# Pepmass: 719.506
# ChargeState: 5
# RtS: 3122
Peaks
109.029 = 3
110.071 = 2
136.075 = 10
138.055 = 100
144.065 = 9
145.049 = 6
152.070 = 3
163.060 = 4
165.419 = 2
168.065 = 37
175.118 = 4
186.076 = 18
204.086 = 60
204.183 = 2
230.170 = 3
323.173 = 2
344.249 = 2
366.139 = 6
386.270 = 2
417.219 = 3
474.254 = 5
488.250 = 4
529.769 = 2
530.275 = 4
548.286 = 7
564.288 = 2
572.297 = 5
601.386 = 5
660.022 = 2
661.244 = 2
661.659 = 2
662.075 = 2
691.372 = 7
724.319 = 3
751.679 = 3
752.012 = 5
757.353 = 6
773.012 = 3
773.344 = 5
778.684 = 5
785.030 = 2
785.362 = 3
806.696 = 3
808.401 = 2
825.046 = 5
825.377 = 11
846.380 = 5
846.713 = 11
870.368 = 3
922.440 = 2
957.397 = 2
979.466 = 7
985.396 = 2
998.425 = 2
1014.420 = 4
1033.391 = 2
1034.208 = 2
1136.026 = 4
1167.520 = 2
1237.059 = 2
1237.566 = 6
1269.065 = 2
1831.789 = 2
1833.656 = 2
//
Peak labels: y1 175.118, y4 417.219, y5 564.288, y6 724.319, y8 985.396, b1 386.270, b6++ 488.250, ox HexNAc fragment 138.055, ox HexNAc fragment 144.065, ox HexNAc-2H2O 168.065, ox HexNAc-H2O 186.076, ox HexNAc 204.086, ox HexHexNAc 366.139, Y0+++ 778.684, Y1+++ 846.380, Y0++ 1167.520, Y1++ 1269.065, immonium H 110.071, tag ion 230.170, Y1+++ M+1 846.713
Best candidate: (tmt)-RHEEGHM(ox)LN(HexNAc3Hex4)C(cam)TC(cam)FGQGR as its M+2 isotope (prob. 90%)
Modifications: a TMT 6/10/11-plex tag on the N-terminus, oxidation on M7, an N-glycan of composition HexNAc3Hex4 on N9, carbamidomethylation on C10 and carbamidomethylation on C12; Theoretical neutral mass: 3590.4909 Da; Matched intensity: 63%; Backbone bonds with an ion: 7 of 16; From protein: Fibronectin (Fn1, P11276); Protein positions: 534-550; Protein's organism: Mus musculus; Residues whose order the peaks leave open: H2-H6, M7-N9, C10-T11, G14-G16

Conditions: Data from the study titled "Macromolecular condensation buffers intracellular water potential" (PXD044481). The sample is from Mus musculus. Experimental condition: material: primary lung fibroblasts; tmt channels: control, hypoosmotic, hyperosmotic, low temperature, high temperature (duplicates) mixed in one run. The proteins were cleaved with trypsin. Instrument and fragmentation method: Q Exactive, HCD.